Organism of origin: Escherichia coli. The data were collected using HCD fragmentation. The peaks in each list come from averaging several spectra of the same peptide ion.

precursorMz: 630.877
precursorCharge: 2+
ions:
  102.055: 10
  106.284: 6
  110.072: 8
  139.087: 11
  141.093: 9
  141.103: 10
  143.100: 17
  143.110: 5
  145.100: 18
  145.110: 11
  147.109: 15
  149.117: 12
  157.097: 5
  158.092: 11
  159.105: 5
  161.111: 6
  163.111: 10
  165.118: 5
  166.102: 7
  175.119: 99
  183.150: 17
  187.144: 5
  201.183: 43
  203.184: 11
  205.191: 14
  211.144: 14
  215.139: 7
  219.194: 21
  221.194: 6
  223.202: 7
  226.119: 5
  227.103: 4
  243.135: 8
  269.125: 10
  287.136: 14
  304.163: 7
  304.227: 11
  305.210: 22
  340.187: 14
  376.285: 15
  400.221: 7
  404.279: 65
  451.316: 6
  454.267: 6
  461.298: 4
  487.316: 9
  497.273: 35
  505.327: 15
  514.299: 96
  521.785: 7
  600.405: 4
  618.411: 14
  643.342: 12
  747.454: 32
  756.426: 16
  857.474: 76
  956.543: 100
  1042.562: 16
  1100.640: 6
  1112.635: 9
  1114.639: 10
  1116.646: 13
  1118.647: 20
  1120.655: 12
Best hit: [iTRAQ8plex]-VTLEPLER (0.99)
PTMs: an iTRAQ 8-plex tag on the N-terminus; Elemental formula: C49[13C]7H97N14[15N]O17; Monoisotopic mass: 1259.7392 Da; Bonds covered: 6 of 7
Interpreted peaks:
| m/z | ion |
|---|---|
| 102.055 | imm. E |
| 158.092 | y1-NH3 |
| 175.119 | y1 |
| 183.150 | PL-CO internal |
| 187.144 | TL-CO internal |
| 211.144 | PL internal |
| 215.139 | TL internal |
| 227.103 | EP internal |
| 243.135 | LE internal |
| 287.136 | y2-NH3 |
| 304.163 | y2 |
| 305.210 | cleaved tag |
| 340.187 | LEP internal |
| 376.285 | a1 |
| 400.221 | y3-NH3 |
| 404.279 | b1 |
| 487.316 | b2-H2O |
| 497.273 | y4-NH3 |
| 505.327 | b2 |
| 514.299 | y4 |
| 600.405 | b3-H2O |
| 618.411 | b3 |
| 643.342 | y5 |
| 747.454 | b4 |
| 756.426 | y6 |
| 857.474 | y7 |